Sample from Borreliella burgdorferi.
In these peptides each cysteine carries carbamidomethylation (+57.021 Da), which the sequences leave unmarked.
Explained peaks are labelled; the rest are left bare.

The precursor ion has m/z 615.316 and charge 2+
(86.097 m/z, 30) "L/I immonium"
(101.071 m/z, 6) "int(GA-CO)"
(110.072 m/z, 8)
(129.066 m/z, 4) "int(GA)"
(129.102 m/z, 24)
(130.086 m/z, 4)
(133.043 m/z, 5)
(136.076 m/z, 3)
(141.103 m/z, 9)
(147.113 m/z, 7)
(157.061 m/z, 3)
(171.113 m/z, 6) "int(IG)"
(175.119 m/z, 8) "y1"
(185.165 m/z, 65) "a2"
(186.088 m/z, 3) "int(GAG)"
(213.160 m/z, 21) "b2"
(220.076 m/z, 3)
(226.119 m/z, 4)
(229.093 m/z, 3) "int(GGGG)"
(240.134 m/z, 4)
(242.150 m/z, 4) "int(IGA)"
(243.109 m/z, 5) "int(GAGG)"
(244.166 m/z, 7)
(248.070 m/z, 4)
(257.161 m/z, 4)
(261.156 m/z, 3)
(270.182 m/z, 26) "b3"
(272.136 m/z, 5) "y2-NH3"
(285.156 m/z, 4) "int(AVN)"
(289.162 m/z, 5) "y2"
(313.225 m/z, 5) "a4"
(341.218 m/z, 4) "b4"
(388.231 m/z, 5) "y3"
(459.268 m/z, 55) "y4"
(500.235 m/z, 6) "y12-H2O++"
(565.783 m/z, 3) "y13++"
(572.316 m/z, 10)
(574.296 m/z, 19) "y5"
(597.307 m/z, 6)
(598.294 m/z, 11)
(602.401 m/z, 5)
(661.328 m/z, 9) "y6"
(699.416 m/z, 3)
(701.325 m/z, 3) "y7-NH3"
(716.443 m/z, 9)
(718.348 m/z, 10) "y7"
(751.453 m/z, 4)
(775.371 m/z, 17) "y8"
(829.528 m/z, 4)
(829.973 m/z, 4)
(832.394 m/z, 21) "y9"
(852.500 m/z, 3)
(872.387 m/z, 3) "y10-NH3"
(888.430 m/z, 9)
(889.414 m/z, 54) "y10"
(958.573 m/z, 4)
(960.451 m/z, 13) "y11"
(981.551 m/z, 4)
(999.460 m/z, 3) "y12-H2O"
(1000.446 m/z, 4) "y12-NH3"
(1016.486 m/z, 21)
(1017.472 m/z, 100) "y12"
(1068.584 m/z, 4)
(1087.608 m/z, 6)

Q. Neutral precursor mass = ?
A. Multiplying (m/z − 1.00728) by 2 gives a neutral mass of 1228.617 Da.

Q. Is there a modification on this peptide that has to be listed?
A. Yes, as follows: deamidation on N10.

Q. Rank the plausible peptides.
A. VIGAGGGGSN(deam)AVNR
Posterior probability: 0.99